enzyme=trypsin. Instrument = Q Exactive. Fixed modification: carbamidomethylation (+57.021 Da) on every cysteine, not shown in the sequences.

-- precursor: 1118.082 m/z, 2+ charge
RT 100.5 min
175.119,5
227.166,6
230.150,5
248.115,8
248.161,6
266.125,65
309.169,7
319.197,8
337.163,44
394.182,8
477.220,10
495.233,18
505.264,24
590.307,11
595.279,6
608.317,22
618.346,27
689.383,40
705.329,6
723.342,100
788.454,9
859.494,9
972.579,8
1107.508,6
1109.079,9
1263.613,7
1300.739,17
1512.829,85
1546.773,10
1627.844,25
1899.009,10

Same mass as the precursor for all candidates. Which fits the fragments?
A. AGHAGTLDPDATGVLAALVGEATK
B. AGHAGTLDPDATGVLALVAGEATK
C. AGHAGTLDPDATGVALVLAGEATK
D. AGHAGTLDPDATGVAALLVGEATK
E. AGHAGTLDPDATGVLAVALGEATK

The answer is E. Number of matched b and y ions: 18 for A, 18 for B, 19 for C, 16 for D and 21 for E.

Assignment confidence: 0.99
Explained peaks:
230.15,y2-H2O
248.12,b3-H2O
248.16,y2
266.13,b3
309.17,a4
319.20,y3
337.16,b4
394.18,b5
477.22,b6-H2O
495.23,b6
505.26,y5
590.31,b7-H2O
608.32,b7
618.35,y6
689.38,y7
705.33,b8-H2O
723.34,b8
788.45,y8
859.49,y9
972.58,y10
1107.51,b12
1109.08,prec-H2O 2+
1263.61,b14
1300.74,y14
1512.83,y16
1546.77,b17
1627.84,y17
1899.01,y20